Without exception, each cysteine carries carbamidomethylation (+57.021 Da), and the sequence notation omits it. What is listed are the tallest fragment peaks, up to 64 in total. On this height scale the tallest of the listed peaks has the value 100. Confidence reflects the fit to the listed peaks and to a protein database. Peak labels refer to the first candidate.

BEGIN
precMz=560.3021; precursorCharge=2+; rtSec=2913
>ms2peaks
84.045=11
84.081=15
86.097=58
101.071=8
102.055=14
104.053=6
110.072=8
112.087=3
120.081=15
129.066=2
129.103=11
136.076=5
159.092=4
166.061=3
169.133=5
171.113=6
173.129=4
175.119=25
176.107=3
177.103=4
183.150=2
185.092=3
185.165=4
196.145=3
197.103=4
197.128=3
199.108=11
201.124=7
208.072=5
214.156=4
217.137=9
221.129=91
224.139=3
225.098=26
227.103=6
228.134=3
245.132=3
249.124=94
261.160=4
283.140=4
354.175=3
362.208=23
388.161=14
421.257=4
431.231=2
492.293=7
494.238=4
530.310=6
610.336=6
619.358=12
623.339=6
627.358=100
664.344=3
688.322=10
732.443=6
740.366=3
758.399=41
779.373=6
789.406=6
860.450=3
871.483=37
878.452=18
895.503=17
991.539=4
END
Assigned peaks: 175.12 -> y1 +R | 530.31 -> y5 | 627.36 -> y6 +P | 758.40 -> y7 +M | 871.48 -> y8 +I | 249.12 -> b2 +TF | 362.21 -> b3 +I | 610.34 -> y6-NH3 | 221.13 -> a2 | 171.11 -> internal-AV | 217.14 -> internal-IM-CO | 245.13 -> internal-IM | 261.16 -> internal-FI | 283.14 -> internal-PGQ | 354.18 -> internal-PGQA | 84.05 -> imm Q-NH3 | 86.10 -> imm L/I | 101.07 -> imm Q | 104.05 -> imm M | 112.09 -> imm R-NH3 | 120.08 -> imm F
Best hit: TFIMPGQAVR
Probability: 99%
Chemical formula: C50H82N14O13S
Calculated mass: 1118.5906 Da
Precursor mass error: -0.9 ppm
Explained intensity: 66%
Bonds covered: 5 of 9
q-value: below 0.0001
Neutral mass: 1118.590 Da

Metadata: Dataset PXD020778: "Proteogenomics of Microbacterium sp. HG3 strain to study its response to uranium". Sample: Microbacterium sp. Conditions of this sample: strain: HG3. Digestion enzyme: trypsin. Acquisition instrument: Q Exactive HF.